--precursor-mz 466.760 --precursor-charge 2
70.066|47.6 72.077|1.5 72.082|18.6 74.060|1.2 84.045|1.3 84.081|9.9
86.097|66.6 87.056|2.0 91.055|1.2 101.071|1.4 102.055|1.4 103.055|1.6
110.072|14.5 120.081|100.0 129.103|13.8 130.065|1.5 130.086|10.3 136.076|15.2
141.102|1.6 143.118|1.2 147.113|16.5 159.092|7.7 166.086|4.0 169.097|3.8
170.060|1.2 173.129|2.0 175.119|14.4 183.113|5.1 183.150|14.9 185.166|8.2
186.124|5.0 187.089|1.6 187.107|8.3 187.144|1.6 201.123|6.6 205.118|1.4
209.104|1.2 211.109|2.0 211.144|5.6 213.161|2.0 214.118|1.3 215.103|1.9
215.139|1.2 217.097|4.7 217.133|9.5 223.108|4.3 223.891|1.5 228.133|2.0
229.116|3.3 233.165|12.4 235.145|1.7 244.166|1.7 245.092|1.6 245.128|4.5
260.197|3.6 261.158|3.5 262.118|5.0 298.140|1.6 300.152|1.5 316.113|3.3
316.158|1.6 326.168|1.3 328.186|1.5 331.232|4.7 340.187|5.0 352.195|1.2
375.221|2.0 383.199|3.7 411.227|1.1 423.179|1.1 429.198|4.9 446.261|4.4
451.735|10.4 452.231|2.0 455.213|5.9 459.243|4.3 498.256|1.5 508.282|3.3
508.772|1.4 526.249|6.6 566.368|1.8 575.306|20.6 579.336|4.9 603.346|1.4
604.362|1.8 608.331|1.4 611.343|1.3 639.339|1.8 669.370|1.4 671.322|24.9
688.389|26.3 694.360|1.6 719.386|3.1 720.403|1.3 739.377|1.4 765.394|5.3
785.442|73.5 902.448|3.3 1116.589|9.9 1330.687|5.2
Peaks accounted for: 70.066 Imm-P; 84.045 Imm-E-18; 84.081 Imm-K-17; 86.097 Imm-L/I; 102.055 Imm-E; 120.081 Imm-F; 129.103 y(1)-18; 130.086 y(1)-17; 147.113 y(1); 183.150 int PL-28; 211.144 int PL; 217.133 a(2); 245.128 b(2); 260.197 y(2); 316.113 int EDA; 331.232 y(3); 340.187 int PLE; 429.198 int LEDA; 446.261 y(4); 455.213 int PLED; 526.249 int PLEDA; 575.306 y(5); 639.339 int PLEDAL; 688.389 y(6); 785.442 y(7)
Candidate: FPLEDALK
Probability correct: 99%
Modifications: none
Calculated mass: 931.5015 Da
Share of listed intensity explained: 61%
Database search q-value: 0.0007
Species: Sordaria macrospora

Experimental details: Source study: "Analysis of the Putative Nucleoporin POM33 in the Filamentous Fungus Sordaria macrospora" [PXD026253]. The sample is from Sordaria macrospora. Conditions of this sample: material: mycelium; medium: biomalt maize medium (BMM), liquid; time: 3 days growth; extract: anti-TagRFP-T pulldown, in-gel tryptic digest. The peptides come from proteins digested with trypsin. Measurements were performed with Q Exactive HF as the instrument. Fragment m/z values are singly charged equivalents where a charge could be assigned, and as recorded otherwise.